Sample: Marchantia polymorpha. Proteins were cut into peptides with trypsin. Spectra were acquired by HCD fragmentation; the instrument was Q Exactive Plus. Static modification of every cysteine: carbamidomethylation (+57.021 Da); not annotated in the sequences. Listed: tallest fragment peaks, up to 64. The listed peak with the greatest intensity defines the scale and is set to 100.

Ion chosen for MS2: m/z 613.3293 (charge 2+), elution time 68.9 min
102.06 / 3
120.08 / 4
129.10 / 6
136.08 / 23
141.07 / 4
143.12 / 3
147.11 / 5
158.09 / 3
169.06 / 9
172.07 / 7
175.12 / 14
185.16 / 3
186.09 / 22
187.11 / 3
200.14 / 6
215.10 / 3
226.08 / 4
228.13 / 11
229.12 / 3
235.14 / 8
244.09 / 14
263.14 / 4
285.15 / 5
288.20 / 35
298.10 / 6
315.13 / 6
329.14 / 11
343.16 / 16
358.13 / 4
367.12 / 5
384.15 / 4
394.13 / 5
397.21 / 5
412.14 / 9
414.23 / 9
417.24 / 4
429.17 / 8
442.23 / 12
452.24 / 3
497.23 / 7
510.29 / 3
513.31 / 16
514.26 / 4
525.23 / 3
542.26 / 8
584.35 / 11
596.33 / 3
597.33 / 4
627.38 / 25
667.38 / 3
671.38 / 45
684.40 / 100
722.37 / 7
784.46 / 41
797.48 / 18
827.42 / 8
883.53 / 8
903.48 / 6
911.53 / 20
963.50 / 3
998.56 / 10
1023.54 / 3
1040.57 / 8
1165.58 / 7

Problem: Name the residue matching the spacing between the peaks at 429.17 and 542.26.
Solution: Delta = 113.09; match: leucine or isoleucine (L/I) (residue mass 113.08).

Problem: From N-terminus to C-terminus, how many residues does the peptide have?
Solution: 11 residues long.

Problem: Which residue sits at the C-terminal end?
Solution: That is arginine (R).

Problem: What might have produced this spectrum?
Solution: ANENIGPLELR
Confidence in the match: high, 99%
Also possible: nothing close

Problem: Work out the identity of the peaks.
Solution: 102.06 is Imm-E, 158.09 is a(2), 169.06 is b(2)-NH3, 175.12 is y(1), 186.09 is b(2), 200.14 is int(NI-CO), 226.08 is int(NE-H2O), 228.13 is int(NI), 244.09 is int(NE), 285.15 is int(NIG), 288.20 is y(2), 298.10 is b(3)-NH3, 315.13 is b(3), 358.13 is int(NEN), 397.21 is int(GPLE), 412.14 is b(4)-NH3, 417.24 is y(3), 429.17 is b(4), 514.26 is a(5), 525.23 is b(5)-NH3, 542.26 is b(5), 627.38 is y(5), 667.38 is y(6)-NH3, 684.40 is y(6), 797.48 is y(7), 911.53 is y(8), 1023.54 is y(9)-NH3, 1040.57 is y(9)

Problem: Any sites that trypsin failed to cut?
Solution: Zero missed sites.

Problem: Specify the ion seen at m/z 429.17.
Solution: That's b(4) at m/z 429.17, in other words the first 4 residues (ANEN), charge 1+.

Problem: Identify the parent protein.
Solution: Uncharacterized protein (AXG93_4542s1010, A0A176W0I5), residues 617 to 627 (other genes whose proteins hold it: 1).